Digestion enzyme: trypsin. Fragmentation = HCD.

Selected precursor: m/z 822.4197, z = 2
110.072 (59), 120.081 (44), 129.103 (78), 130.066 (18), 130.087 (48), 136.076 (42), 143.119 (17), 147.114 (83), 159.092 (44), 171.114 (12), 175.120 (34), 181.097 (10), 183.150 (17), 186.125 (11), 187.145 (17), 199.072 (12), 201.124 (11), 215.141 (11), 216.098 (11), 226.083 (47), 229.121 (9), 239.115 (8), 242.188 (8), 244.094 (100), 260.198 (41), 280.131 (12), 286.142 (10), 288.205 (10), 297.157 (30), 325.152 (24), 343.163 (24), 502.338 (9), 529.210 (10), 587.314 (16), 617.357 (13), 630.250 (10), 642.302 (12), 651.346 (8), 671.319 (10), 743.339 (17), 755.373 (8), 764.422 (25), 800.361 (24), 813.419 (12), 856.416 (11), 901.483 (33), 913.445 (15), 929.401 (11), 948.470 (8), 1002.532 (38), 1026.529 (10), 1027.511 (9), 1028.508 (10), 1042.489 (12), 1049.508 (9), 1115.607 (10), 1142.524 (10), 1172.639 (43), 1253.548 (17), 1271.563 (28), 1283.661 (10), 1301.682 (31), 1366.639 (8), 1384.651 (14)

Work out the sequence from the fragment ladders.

From precursor m/z 822.4197 and charge 2+, the neutral mass comes to 1642.825 Da.

We read the y series from the C-terminus, starting from water plus a proton (19.018):
y1 147.114: +128.096 = K
y2 260.198: +113.084 = L/I
y ion 617.357: +357.159 = a stretch that the mass alone does not identify
y ion 764.422: +147.065 = F
y ion 901.483: +137.061 = H
y ion 1002.532: +101.049 = T
y ion 1115.607: +113.075 = L/I
y ion 1172.639: +57.032 = G
y ion 1301.682: +129.043 = E
Mass difference, last y ion to MH+: 342.15 = a stretch that the mass alone does not identify

b series (read from the N-terminus; start 1.007, a proton):
b2 244.094: +243.087 = possibly D + Q, or E + N, or G + W
b3 343.163: +99.069 = V
b ion 1142.524: +799.361 = a stretch that the mass alone does not identify
b ion 1271.563: +129.039 = E
b ion 1384.651: +113.088 = L/I
Gap from the last b ion to MH+ - H2O: 241.17 = possibly K + L/I

Across the two ladders, b 1142.524 to the complement of y 617.357: 115.04 = D

From these steps alone: [gap 243.087]VEGLTHFDELLK. Any L could be I.

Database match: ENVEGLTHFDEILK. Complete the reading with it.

243.087: EN, 243.086 by calculation
The peptide's calculated mass is 1642.820 Da.

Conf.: high
Fragment ions: 110.072 (H immonium) | 120.081 (F immonium) | 129.103 (y1-18) | 130.087 (y1-17) | 143.119 (GL-28 internal) | 147.114 (y1) | 171.114 (GL internal) | 187.145 (LT-28 internal) | 201.124 (VE-28 internal) | 215.141 (LT internal) | 216.098 (a2) | 226.083 (b2-18) | 229.121 (VE internal) | 239.115 (TH internal) | 242.188 (y2-18) | 244.094 (b2) | 260.198 (y2) | 286.142 (VEG internal) | 325.152 (b3-18) | 343.163 (b3) | 529.210 (HFDE internal) | 617.357 (y5) | 651.346 (y11^2) | 764.422 (y6) | 813.419 (p-18^2) | 901.483 (y7) | 1002.532 (y8) | 1115.607 (y9) | 1142.524 (b10) | 1172.639 (y10) | 1253.548 (b11-18) | 1271.563 (b11) | 1283.661 (y11-18) | 1301.682 (y11) | 1366.639 (b12-18) | 1384.651 (b12)